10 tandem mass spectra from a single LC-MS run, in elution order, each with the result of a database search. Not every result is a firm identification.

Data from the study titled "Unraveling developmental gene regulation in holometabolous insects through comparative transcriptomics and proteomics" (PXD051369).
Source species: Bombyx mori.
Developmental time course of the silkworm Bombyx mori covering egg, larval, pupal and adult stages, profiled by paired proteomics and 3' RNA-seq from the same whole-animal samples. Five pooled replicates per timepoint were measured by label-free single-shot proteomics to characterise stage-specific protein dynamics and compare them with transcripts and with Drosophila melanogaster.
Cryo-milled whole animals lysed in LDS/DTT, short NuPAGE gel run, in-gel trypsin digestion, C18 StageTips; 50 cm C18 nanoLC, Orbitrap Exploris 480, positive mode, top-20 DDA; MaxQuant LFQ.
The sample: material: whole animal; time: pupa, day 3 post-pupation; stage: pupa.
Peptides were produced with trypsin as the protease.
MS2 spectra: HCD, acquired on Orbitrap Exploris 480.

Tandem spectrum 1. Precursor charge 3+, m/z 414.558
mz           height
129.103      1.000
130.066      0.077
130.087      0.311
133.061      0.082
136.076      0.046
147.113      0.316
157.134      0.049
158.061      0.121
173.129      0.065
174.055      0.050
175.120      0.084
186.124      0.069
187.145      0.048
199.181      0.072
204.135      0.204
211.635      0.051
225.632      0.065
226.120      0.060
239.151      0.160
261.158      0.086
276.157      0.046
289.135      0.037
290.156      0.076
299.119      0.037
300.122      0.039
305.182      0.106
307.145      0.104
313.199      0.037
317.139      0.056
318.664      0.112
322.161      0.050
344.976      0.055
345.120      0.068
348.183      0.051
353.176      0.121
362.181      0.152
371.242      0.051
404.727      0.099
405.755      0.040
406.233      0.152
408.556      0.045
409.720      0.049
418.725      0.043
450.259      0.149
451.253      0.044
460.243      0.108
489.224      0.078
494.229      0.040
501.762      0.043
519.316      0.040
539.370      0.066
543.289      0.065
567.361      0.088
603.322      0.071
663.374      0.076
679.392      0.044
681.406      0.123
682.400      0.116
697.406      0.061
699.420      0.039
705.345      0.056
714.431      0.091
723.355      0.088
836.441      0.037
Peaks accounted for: y1 +K at 147.113, y2 +G at 204.135, y3 +T at 305.182, y4 +T at 406.233, y5 +L at 519.316, y7 +GS at 663.374, y10 2+ +RHE at 543.289, b2 +[Carbamidomethyl]-VR at 313.199, b3 +H at 450.259, b3 2+ at 225.632, b4 2+ +E at 290.156, b5 2+ +G at 318.664, b6 +S at 723.355, b6 2+ at 362.181, b7 +L at 836.441, b7 2+ at 418.725, y1-NH3 at 130.087, y2-H2O at 186.124, b6-H2O at 705.345, b6-H2O 2+ at 353.176, b7-H2O 2+ at 409.720, b8-H2O 2+ at 460.243, a1 at 129.103, p-H2O 3+ at 408.556
Proposed sequence: [Carbamidomethyl]-VRHEGSLTTGK - 85%
Modified residues: carbamidomethylation on the N-terminus
Matched intensity: 56%

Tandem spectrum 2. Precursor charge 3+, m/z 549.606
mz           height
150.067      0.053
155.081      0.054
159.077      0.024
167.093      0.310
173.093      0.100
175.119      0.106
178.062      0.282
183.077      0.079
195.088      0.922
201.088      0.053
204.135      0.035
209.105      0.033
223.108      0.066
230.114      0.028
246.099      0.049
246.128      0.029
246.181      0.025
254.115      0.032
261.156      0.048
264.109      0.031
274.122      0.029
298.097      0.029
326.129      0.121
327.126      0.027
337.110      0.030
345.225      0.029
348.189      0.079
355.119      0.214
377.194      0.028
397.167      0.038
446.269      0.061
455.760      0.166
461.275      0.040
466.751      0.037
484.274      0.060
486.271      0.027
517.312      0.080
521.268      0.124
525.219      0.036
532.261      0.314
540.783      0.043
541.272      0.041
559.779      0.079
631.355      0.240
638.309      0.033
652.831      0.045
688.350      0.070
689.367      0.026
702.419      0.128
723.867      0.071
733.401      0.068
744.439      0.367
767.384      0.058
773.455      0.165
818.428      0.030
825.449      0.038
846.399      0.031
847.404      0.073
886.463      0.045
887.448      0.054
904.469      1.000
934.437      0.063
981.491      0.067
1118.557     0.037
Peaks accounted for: y2 +VK at 246.181, y7 at 818.428, y8 +Y at 981.491, y9 +H at 1118.557, y9 2+ at 559.779, y11 2+ +SV at 652.831, y12 2+ +A at 688.350, y13 2+ +A at 723.867, y14 2+ +S at 767.384, b2 +[Acetyl]-AS at 201.088, b2-H2O at 183.077, b3-H2O at 254.115, a2 at 173.093
Proposed sequence: [Acetyl]-ASAASVHYEKDEAVK - 40%

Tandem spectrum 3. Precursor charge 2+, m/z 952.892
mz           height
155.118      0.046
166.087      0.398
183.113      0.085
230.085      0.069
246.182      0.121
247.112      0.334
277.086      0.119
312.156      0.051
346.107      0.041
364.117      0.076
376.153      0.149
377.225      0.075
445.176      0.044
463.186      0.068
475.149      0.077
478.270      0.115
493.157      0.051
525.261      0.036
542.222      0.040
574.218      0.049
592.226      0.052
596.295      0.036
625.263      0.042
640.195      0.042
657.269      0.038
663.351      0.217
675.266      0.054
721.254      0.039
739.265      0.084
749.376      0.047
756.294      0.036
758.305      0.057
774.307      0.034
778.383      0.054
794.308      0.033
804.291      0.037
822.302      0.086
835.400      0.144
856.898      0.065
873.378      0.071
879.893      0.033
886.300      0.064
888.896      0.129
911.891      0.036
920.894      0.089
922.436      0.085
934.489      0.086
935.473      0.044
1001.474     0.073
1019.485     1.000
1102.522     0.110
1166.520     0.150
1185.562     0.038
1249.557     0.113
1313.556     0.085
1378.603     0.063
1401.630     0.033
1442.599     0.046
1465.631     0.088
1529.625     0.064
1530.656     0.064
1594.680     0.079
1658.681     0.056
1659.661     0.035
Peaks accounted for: y2 +VK at 246.182, y3 +M at 377.225, y4 +T at 478.270, y6 +GQ at 663.351, y7 +D at 778.383, y8 +G at 835.400, y9 +S at 922.436, y10 +P at 1019.485, y12 +MM[Dioxidation] at 1313.556, y13 +E at 1442.599, y14 +S at 1529.625, y15 +E at 1658.681, b2 +VM[Oxidation] at 247.112, b3 +E at 376.153, b4 +S at 463.186, b5 +E at 592.226, b7 +MM[Dioxidation] at 886.300, y10-H2O at 1001.474, b2-CH4SO at 183.113, b3-CH4SO at 312.156, b4-H2O at 445.176, b5-H2O at 574.218, b7-CH4SO at 822.302, p-CH4SO 2+ at 920.894, M[Oxidation]E internal at 277.086, M[Oxidation]ES-H2O internal at 346.107, M[Oxidation]ES internal at 364.117, M[Oxidation]ESE internal at 493.157, PSGDGQ internal at 542.222
Proposed sequence: VM[Oxidation]ESEMM[Dioxidation]PSGDGQTMVK - 65%; or VM[Oxidation]ESEM[Dioxidation]MPSGDGQTMVK - 20%

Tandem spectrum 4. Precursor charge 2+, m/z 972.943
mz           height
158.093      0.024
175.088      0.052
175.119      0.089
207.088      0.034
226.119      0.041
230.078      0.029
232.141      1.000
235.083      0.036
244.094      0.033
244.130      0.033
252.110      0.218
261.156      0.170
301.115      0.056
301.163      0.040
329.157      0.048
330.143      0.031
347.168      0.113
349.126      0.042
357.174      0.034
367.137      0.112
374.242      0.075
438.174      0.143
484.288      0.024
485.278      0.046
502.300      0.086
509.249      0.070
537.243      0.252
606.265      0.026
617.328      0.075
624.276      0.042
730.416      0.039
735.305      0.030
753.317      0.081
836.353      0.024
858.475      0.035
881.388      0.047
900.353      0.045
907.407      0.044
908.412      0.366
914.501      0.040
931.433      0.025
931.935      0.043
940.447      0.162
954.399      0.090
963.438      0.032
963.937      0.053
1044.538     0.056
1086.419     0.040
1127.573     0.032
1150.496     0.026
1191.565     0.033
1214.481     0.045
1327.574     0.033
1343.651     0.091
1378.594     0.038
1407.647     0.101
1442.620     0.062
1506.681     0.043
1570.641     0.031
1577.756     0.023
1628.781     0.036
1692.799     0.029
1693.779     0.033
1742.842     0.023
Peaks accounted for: y2 +NK at 261.156, y3 +L at 374.242, y4 +Q at 502.300, y5 +D at 617.328, y6 +L at 730.416, y7 +Q at 858.475, y9 +GE at 1044.538, y10 +M[Oxidation] at 1191.565, y12 +SE at 1407.647, y14 +AV at 1577.756, y15 +D at 1692.799, b2 +HN at 252.110, b3 +D at 367.137, b4 +A at 438.174, b5 +V at 537.243, b6 +S at 624.276, b7 +E at 753.317, b8 +M[Oxidation] at 900.353, b10 +GE at 1086.419, b11 +Q at 1214.481, b12 +L at 1327.574, b14 +DQ at 1570.641, y2-NH3 at 244.130, y4-H2O at 484.288, y4-NH3 at 485.278, y10-CH4SO at 1127.573, y12-CH4SO at 1343.651, y15-CH4SO at 1628.781, b2-NH3 at 235.083, b3-H2O at 349.126, b6-H2O at 606.265, b7-H2O at 735.305, b8-CH4SO at 836.353, b13-CH4SO at 1378.594, a5 at 509.249, p-CH4SO 2+ at 940.447, p-H2O 2+ at 963.438, p-NH3 2+ at 963.937, ND internal at 230.078, DQ internal at 244.094, NDA internal at 301.115
Proposed sequence: HNDAVSEM[Oxidation]GEQLDQLNK as its M+1 isotope - 99%
Modified residues: oxidation on M8
Matched intensity: 53%

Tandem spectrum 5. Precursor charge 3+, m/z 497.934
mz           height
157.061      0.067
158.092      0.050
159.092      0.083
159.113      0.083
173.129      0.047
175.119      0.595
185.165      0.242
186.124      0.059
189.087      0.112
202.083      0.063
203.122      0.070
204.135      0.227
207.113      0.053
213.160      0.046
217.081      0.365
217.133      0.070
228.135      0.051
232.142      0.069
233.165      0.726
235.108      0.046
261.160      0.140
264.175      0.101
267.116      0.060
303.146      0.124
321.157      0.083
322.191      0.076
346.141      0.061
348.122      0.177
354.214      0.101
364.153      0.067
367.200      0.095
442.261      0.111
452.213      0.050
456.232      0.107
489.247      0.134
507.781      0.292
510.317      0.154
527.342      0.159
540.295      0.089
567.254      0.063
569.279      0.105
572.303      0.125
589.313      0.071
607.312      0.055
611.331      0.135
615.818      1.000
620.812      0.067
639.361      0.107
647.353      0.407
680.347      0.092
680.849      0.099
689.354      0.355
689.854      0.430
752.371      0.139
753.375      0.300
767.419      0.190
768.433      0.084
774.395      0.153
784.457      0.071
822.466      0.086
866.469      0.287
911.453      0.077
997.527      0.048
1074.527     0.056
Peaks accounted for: y1 +R at 175.119, y4 +PVR at 527.342, y4 2+ at 264.175, y7 2+ +VQE at 442.261, y8 2+ +M at 507.781, y9 2+ +E at 572.303, y10 2+ +S at 615.818, y11 2+ +F at 689.354, b2 +LF at 261.160, y1-NH3 at 158.092, y4-NH3 at 510.317, y5-NH3 at 639.361, y6-NH3 at 767.419, y8-NH3 at 997.527, y11-H2O 2+ at 680.347, a2 at 233.165, SE-CO internal at 189.087, FS-CO internal at 207.113, SE internal at 217.081, VQ internal at 228.135, FS internal at 235.108, FSE-H2O internal at 346.141, SEM internal at 348.122, FSE internal at 364.153, y11-H2O 2+ isotope at 680.849, y11 2+ isotope at 689.854
Proposed sequence: LFSEMVQEPVRR as its M+1 isotope - 99%
Modified residues: none
Matched intensity: 58%

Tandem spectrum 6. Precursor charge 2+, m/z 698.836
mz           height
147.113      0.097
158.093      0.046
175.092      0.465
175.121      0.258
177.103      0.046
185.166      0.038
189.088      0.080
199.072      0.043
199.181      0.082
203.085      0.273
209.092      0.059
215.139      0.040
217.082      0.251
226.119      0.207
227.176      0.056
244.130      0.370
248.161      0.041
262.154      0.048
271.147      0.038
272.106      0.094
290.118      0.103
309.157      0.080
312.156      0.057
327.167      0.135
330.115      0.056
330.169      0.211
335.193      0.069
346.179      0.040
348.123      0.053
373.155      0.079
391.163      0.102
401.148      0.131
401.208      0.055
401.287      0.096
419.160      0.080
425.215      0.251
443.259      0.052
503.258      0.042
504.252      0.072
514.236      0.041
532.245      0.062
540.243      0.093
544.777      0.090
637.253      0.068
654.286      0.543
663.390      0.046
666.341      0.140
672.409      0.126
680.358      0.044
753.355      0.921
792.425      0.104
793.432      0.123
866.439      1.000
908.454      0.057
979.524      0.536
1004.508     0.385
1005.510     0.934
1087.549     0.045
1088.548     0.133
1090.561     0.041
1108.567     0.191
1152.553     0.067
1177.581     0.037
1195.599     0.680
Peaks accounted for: y1 +R at 175.121, y3 +IL at 401.287, y5 +FD at 663.390, y6 +E at 792.425, y8 +PD at 1004.508, b2 +DK at 244.130, b3 +M[Oxidation] at 391.163, y1-NH3 at 158.093, y9-CH4SO at 1087.549, b2-H2O at 226.119, b3-CH4SO at 327.167, b3-H2O at 373.155, y6 isotope at 793.432, y8 isotope at 1005.510, y9-CH4SO isotope at 1088.548
Proposed sequence: DKM[Oxidation]PDEFDILR as its M+2 isotope - 99%
Modified residues: oxidation on M3
Matched intensity: 28%

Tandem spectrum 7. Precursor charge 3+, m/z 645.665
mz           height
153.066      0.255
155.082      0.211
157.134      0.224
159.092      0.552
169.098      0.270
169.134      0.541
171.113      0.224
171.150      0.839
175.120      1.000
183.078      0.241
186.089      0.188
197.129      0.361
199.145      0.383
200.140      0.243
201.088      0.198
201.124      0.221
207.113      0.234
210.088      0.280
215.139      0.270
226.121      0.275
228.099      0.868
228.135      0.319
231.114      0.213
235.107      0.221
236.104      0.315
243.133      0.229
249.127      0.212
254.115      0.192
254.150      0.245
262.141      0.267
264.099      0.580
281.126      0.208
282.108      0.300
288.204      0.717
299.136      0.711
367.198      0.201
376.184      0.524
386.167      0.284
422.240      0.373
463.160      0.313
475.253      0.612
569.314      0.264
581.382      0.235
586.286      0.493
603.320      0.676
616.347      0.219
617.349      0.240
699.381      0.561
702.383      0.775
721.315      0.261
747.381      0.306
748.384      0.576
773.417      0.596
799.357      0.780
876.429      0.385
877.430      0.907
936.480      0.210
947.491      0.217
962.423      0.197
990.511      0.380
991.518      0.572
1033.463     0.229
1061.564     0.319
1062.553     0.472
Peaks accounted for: y2 +DK at 262.141, y3 +N at 376.184, y4 +V at 475.253, y6 +VQ at 702.383, y7 +A at 773.417, y8 +Y at 936.480, b2 +VV at 199.145, y5-NH3 at 586.286, a2 at 171.150, GPA internal at 226.121, PVG internal at 254.150, PVGPA internal at 422.240, PVGPAF internal at 569.314
Proposed sequence: VVPVGPAFDDYAVQVNDK as its M+2 isotope - 90%
Modified residues: none
Matched intensity: 24%

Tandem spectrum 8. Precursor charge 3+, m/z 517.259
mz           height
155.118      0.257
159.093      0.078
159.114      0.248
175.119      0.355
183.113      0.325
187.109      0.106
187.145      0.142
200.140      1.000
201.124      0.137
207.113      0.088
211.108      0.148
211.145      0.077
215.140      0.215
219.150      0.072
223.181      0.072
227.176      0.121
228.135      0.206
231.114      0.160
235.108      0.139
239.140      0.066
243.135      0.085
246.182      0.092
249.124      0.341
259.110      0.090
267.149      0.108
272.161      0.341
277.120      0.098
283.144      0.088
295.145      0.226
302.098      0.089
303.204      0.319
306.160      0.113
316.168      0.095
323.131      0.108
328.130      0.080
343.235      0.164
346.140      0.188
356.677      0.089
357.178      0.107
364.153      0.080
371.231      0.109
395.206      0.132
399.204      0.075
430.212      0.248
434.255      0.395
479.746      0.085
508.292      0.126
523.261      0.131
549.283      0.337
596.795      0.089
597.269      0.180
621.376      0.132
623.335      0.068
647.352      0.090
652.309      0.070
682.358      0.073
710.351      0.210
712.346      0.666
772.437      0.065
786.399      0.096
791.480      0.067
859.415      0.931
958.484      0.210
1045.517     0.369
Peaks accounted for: y1 +R at 175.119, y2 +M at 306.160, y3 +K at 434.255, y4 +D at 549.283, y5 +Y at 712.346, y5 2+ at 356.677, y6 +F at 859.415, y6 2+ at 430.212, y7 +V at 958.484, y7 2+ at 479.746, y8 +S at 1045.517, y8 2+ at 523.261, y9 2+ +F at 596.795, b2 +NL at 228.135, b3 +E at 357.178, y10-H2O 2+ at 652.309, b2-NH3 at 211.108, a2 at 200.140, SV-CO internal at 159.114, SV internal at 187.109, FS-CO internal at 207.113, LE-CO internal at 215.140, FS internal at 235.108, LE internal at 243.135, EF-CO internal at 249.124, EF-H2O internal at 259.110, EF internal at 277.120, EFS-H2O internal at 346.140, EFS internal at 364.153
Proposed sequence: NLEFSVFYDKMR as its M+1 isotope - 99%
Modified residues: none
Matched intensity: 61%

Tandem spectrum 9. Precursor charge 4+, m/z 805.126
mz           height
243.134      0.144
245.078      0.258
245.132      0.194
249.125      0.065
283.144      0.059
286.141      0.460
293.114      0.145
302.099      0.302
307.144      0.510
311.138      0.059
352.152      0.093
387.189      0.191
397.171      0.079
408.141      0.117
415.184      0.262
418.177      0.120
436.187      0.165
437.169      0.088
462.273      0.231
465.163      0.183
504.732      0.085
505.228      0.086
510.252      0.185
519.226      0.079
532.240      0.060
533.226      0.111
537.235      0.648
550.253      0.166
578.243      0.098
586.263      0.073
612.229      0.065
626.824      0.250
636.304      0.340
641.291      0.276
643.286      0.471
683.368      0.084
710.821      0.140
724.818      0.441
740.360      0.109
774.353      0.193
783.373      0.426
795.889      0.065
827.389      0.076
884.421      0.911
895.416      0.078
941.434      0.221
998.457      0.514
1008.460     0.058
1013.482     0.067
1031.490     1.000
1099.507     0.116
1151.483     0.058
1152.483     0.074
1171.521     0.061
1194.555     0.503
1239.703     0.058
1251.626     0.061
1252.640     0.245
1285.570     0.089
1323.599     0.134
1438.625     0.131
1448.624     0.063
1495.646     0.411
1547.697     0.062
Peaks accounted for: y4 at 510.252, y5 +M at 641.291, y6 +V at 740.360, y7 +S at 827.389, y8 +G at 884.421, y9 +G at 941.434, y10 +G at 998.457, y11 +T at 1099.507, y11 2+ at 550.253, b2 +FT at 249.125, b8 at 1008.460, b8 2+ at 504.732, b9 +Y at 1171.521, b9 2+ at 586.263, b10 +N at 1285.570, b10 2+ at 643.286, b11 +Y at 1448.624, b11 2+ at 724.818, b12 +V at 1547.697, b12 2+ at 774.353, b14 2+ +IE at 895.416, DEY internal at 408.141
Proposed sequence: FTHLQHDEYNYVIEVNNTGGGSVMGMFR as its M+2 isotope - 95%
Modified residues: none
Matched intensity: 34%

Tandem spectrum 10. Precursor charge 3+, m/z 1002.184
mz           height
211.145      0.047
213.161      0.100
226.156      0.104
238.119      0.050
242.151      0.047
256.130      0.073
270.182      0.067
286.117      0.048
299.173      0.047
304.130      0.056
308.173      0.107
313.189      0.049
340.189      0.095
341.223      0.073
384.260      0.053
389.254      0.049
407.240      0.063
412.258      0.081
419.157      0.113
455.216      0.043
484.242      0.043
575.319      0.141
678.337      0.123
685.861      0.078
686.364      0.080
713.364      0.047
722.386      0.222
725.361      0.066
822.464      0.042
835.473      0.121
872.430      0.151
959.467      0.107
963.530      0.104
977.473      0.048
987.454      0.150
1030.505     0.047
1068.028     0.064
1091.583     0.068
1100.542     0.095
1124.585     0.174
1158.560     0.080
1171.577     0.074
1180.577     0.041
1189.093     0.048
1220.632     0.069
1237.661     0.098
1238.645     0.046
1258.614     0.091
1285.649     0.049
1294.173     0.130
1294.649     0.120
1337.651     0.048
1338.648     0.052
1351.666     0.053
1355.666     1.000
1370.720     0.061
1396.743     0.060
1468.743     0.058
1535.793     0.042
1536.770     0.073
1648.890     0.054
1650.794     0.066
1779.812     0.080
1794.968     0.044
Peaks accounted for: y6 at 725.361, y7 +F at 872.430, y8 +D at 987.454, y9 +L at 1100.542, y10 +A at 1171.577, y11 +S at 1258.614, y12 +P at 1355.666, y12 2+ at 678.337, y13 +I at 1468.743, b2 +VL at 213.161, b3 +G at 270.182, b4 +A at 341.223, b5 +A at 412.258, b14 at 1535.793, b15 +I at 1648.890, b23 2+ at 1285.649, y12-H2O at 1337.651, y12-NH3 at 1338.648, b13-H2O at 1370.720, b13-H2O 2+ at 685.861, b13-NH3 2+ at 686.364, a5 at 384.260, IP internal at 211.145, PK internal at 226.156, PSA-H2O internal at 238.119, LGA internal at 242.151, PSA internal at 256.130, LGAA internal at 313.189, PSALD internal at 484.242, PKPFN[Deamidated]Q internal at 713.364
Proposed sequence: VLGAAPKPFN[Deamidated]QYTFIPSALDFYQTSAR as its M+1 isotope - 70%; or VLGAAPKPFNQ[Deamidated]YTFIPSALDFYQTSAR as its M+1 isotope - 20%